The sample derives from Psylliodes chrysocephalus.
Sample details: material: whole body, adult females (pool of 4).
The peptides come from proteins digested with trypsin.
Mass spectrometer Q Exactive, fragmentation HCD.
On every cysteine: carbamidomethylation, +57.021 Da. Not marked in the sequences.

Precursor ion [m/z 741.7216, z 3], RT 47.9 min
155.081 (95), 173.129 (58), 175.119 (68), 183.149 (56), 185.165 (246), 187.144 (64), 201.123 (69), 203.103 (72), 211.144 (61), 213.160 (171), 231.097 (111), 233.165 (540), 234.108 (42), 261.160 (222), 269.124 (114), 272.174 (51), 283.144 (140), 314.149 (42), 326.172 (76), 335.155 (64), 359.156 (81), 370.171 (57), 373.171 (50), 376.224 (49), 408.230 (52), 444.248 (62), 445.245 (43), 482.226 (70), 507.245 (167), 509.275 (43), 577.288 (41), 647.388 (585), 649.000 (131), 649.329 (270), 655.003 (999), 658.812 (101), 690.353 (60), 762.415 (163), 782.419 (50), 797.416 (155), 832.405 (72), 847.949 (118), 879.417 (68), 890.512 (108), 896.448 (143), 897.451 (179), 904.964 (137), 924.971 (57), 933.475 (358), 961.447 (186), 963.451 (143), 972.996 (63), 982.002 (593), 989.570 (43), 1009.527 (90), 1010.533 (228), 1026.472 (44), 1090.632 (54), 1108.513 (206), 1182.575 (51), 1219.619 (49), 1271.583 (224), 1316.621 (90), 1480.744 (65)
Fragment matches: 175.119 y1, 647.388 y5, 762.415 y6, 890.512 y7, 989.570 y8, 1090.632 y9, 690.353 y11++, 1480.744 y12, 797.416 y13++, 847.949 y14++, 904.964 y15++, 933.475 y16++, 982.002 y17++, 655.003 y17+++, 261.160 b2, 896.448 y15-NH3++, 972.996 y17-H2O++, 1316.621 b12-NH3, 233.165 a2, 155.081 internal PG, 173.129 internal TV-CO, 183.149 internal LP-CO, 185.165 internal VI-CO, 201.123 internal TV, 203.103 internal ET-CO, 211.144 internal LP, 213.160 internal VI, 231.097 internal ET, 269.124 internal PGN, 370.171 internal PGNT, 376.224 internal VIY, 444.248 internal TVKD
Candidate peptides:
1) FLPGNTLTCETVKDPVIYR: 99%
Modified residues: only the fixed ones | Formula: C100H159N25O30S | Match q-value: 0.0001 | Source protein: ethanolamine kinase (PSYICH_LOCUS14559, A0A9P0DC70) | Stretches of unproven order: F1-L2, C9-E10, P15-Y18